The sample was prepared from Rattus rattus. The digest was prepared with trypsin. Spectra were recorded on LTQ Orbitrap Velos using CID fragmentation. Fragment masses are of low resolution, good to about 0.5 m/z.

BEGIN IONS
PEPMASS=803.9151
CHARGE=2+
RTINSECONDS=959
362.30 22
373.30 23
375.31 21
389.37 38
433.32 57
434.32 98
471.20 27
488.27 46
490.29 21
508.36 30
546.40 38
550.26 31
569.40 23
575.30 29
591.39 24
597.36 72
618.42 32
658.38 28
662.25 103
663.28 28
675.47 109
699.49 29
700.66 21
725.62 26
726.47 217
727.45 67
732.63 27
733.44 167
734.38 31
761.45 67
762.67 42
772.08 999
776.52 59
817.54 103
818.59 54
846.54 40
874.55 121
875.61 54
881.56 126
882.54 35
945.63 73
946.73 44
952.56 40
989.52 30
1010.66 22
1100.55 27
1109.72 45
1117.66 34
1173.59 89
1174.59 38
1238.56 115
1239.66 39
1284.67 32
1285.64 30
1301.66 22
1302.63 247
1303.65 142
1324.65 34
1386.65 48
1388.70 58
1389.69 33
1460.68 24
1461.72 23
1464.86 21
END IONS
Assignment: [iTRAQ8plex]-GQQDIVSSPSER (almost certain, 99%)
Modified residues: an iTRAQ 8-plex tag on the N-terminus | Molecular formula: C59[13C]7H111N20[15N]O25 | Calculated mass: 1605.8265 Da | Precursor error: -6.8 ppm | Bonds covered: 8 of 11 | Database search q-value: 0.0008 | Protein match: Condensin complex subunit 2 (Ncaph, A0A8I5ZVL6) | Neutral mass: 1605.816 Da | Residues the ladder does not order: P9-R12
Identified fragments: 488.27 (y4) | 575.30 (y5) | 662.25 (y6) | 761.45 (y7) | 874.55 (y8) | 989.52 (y9) | 1117.66 (y10) | 362.30 (b1) | 490.29 (b2) | 618.42 (b3) | 733.44 (b4) | 846.54 (b5) | 945.63 (b6) | 373.30 (y3-H2O) | 471.20 (y4-NH3) | 1100.55 (y10-NH3) | 663.28 (y6 M+1) | 734.38 (b4 M+1) | 875.61 (y8 M+1) | 946.73 (b6 M+1)